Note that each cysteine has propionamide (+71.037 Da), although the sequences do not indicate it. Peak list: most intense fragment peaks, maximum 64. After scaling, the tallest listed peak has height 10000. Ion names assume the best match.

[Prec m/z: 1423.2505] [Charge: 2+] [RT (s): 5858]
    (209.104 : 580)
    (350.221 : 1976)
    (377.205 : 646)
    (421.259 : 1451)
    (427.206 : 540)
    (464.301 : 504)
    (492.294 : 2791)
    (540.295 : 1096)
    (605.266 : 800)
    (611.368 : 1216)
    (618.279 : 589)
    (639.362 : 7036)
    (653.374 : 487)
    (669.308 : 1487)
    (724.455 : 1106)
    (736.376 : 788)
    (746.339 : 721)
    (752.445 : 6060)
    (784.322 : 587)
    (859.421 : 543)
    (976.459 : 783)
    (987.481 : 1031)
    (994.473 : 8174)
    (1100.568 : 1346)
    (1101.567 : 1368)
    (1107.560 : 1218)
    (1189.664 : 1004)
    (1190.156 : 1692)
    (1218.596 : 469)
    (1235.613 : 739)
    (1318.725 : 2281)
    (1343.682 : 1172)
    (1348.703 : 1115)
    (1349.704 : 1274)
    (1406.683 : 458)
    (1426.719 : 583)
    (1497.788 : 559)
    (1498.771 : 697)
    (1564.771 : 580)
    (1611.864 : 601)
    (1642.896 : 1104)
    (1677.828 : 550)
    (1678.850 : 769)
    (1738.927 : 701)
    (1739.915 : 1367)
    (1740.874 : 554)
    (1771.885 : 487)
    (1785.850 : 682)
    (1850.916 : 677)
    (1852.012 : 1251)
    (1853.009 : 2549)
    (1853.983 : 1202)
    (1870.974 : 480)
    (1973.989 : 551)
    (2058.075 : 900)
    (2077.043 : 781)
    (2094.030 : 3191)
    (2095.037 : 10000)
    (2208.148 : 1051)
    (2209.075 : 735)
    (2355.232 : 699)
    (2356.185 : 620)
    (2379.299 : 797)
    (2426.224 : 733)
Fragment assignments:
m/z 377.205: y3
m/z 669.308: y5
m/z 784.322: y6
m/z 994.473: y8
m/z 1107.560: y9
m/z 1235.613: y10
m/z 1348.703: y11
m/z 1564.771: y13
m/z 1677.828: y14
m/z 2094.030: y18
m/z 350.221: b3
m/z 421.259: b4
m/z 492.294: b5
m/z 639.362: b6
m/z 752.445: b7
m/z 1497.788: b14
m/z 1738.927: b16
m/z 1852.012: b17
m/z 976.459: y8-H2O
m/z 1218.596: y10-NH3
m/z 464.301: a5
m/z 611.368: a6
m/z 724.455: a7
m/z 209.104: internal-HA
m/z 427.206: internal-HAAF
m/z 618.279: internal-PLDYE
m/z 1349.704: y11 13C
m/z 1853.009: b17 13C
Shortlist:
- VLHAAFIPFGDITDIQIPLDYETEK (very strong, 99%)
Mods: none
Elemental formula: C133H201N29O40
Precursor error: +9.8 ppm
Intensity explained: 55%
Bonds covered: 14 of 24
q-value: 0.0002
Residues whose order the peaks leave open: V1-H3, P8-D11, T13-D14, P18-L19, Y21-E22, T23-K25

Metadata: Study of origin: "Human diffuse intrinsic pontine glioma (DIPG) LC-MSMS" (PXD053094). Taxonomy: Homo sapiens. Sample details: material: anti-Flag immunoprecipitate from whole-cell lysate; extract: Flag affinity pull-down, SDS-PAGE gel bands. Cleaved with trypsin. The instrument in this experiment was Q Exactive HF; ions were fragmented by HCD.